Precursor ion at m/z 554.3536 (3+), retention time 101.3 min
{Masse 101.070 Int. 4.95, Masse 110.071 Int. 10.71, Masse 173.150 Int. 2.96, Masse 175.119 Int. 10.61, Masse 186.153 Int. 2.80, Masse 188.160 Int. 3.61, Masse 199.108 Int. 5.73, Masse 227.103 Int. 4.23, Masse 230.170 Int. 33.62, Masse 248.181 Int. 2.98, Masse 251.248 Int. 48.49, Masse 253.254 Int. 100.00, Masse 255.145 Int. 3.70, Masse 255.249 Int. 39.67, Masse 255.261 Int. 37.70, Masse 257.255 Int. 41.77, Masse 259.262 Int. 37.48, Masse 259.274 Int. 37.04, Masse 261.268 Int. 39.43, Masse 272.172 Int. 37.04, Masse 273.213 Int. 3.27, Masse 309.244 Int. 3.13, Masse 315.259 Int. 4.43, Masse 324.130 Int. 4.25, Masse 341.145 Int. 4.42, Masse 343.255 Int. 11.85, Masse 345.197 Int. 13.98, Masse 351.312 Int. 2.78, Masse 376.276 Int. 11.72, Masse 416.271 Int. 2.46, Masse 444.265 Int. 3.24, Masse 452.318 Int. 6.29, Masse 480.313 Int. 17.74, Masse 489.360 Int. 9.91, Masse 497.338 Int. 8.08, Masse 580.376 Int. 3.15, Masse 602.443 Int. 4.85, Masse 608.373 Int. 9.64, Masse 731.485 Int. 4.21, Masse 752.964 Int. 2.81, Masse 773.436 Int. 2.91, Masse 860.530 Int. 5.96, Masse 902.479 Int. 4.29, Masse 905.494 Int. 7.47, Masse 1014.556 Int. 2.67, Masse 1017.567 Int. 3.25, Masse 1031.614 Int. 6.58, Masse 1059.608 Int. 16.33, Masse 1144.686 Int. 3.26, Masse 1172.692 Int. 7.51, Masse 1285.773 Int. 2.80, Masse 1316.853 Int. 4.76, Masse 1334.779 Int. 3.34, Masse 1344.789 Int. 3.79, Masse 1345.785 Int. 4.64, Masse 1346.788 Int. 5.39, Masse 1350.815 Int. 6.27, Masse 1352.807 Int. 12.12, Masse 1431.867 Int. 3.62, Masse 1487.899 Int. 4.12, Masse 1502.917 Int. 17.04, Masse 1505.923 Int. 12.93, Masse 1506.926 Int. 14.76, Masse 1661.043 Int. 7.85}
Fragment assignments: 230.170 is cleaved tag, 1059.608 is b5, 345.197 is b1, 376.276 is y1, 489.360 is y2, 1661.043 is precursor, 1172.692 is b6, 1031.614 is a5, 860.530 is y5, 602.443 is y3, 1316.853 is y7, 731.485 is y4, 444.265 is b2, 1285.773 is b7, 416.271 is a2
Possible identities:
1. [TMT6plex]-DVK[TMT6plex]EEILK[TMT6plex] 90%
Modifications: a TMT 6/10/11-plex tag on the N-terminus, a TMT 6/10/11-plex tag on K3 and a TMT 6/10/11-plex tag on K8; Chemical formula: C67[13C]12H136N13[15N]3O21; Calculated monoisotopic mass: 1660.0380 Da; Intensity explained: 17%; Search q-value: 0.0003; Protein: Centrin-1 (MGAL_10B060771, A0A8B6BX68); Taxon: Mytilus galloprovincialis

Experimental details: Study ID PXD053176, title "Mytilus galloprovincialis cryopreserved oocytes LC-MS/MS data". Derived from Mytilus galloprovincialis. The study tests how two cryoprotectants, dimethyl sulfoxide and ethylene glycol, affect Mediterranean mussel oocytes, either alone with flash freezing or followed by monitored slow freezing, against seawater controls. Oocytes from four females were split into five treatments. The 20 samples were TMT-labelled and pooled, so each run holds a mix of conditions. Recorded for this sample: material: oocytes; multiplexed conditions: seawater control, DMSO 1.5 M, ethylene glycol 1.5 M, each cryoprotectant with flash freezing or monitored slow freezing; fraction: 4. The digesting enzyme was trypsin. Spectrometer: LTQ Orbitrap Elite.